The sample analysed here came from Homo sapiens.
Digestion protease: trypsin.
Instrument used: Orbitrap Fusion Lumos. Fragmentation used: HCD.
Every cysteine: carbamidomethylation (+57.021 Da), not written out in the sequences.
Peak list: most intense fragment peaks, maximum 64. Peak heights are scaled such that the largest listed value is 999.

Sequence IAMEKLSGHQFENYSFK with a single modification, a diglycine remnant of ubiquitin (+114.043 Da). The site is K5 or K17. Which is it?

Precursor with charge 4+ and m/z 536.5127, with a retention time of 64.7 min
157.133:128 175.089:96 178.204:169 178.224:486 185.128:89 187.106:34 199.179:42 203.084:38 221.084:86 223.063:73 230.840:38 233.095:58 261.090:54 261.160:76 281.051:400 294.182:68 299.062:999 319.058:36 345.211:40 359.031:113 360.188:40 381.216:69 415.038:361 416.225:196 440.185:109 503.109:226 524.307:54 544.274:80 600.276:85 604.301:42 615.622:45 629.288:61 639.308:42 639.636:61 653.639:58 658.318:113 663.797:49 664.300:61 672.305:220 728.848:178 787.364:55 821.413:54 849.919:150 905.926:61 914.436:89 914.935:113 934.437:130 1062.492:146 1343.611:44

Site: K5. Peptide: IAMEK(gg)LSGHQFENYSFK. Localization to K5 is in line with y11(2+) at 672.305, y12(2+) at 728.848 and y8 at 1062.492; localization to K17 is not.

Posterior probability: 0.99
Assignments: a2 (157.133), b2 (185.128), y2 (294.182), y3 (381.216), y4 (544.274), y9(2+) (600.276), y15(3+) (653.639), y5 (658.318), y11-17(2+) (663.797), y11-17(2+) 13C (664.300), y11(2+) (672.305), y12(2+) (728.848), y6 (787.364), y13(2+) (849.919), y14-17(2+) (905.926), y14(2+) (914.436), y14(2+) 13C (914.935), y7 (934.437), y8 (1062.492), y11 (1343.611)